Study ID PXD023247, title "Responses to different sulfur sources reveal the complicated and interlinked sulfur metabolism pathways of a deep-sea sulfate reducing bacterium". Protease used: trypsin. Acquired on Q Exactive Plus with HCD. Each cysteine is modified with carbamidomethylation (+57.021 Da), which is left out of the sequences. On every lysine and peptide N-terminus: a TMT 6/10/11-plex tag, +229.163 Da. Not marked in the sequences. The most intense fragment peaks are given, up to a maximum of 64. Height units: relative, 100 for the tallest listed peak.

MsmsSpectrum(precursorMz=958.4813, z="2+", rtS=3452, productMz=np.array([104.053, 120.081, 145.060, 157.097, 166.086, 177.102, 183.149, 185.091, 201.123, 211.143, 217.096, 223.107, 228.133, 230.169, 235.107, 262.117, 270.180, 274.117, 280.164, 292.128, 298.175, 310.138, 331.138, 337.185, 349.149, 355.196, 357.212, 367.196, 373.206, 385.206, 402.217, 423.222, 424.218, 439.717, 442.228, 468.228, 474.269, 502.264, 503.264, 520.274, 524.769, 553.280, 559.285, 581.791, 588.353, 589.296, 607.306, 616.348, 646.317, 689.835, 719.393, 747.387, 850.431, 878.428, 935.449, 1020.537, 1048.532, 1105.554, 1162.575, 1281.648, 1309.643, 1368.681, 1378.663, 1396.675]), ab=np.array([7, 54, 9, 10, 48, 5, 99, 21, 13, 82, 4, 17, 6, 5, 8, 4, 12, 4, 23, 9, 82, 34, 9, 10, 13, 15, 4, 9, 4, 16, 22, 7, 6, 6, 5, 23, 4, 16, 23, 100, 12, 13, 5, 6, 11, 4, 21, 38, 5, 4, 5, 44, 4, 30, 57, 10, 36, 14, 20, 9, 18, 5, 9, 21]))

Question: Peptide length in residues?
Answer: 17 residues.

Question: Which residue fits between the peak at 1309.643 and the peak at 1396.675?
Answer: They sit 87.032 apart, and that matches serine (S) (residue mass 87.032).

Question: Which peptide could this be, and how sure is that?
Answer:
* GDTIMMGIGGFSPLSGF [0.99]

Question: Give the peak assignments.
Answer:
166.086 y1+
223.107 y2+
310.138 y3+
423.222 y4+
520.274 y5+
607.306 y6+
402.217 b2+
503.264 b3+
616.348 b4+
747.387 b5+
878.428 b6+
935.449 b7+
1048.532 b8+
1105.554 b9+
1162.575 b10+
1309.643 b11+
1396.675 b12+
292.128 y3-H2O+
502.264 y5-H2O+
589.296 y6-H2O+
1378.663 b12-H2O+
588.353 a4+
719.393 a5+
850.431 a6+
1020.537 a8+
1281.648 a11+
1368.681 a12+
145.060 internal-SG
157.097 internal-SP-CO
183.149 internal-PL-CO
185.091 internal-SP
201.123 internal-LS
211.143 internal-PL
217.096 internal-FS-H2O
228.133 internal-GIG
235.107 internal-FS
262.117 internal-GGF
280.164 internal-SPL-H2O
298.175 internal-SPL
349.149 internal-GGFS
355.196 internal-PLSG
385.206 internal-SPLS
104.053 imm M
120.081 imm F
230.169 tag ion

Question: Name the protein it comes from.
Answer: sulfate adenylyltransferase (sat, A0A6P1ZKR7), residues 44 to 60.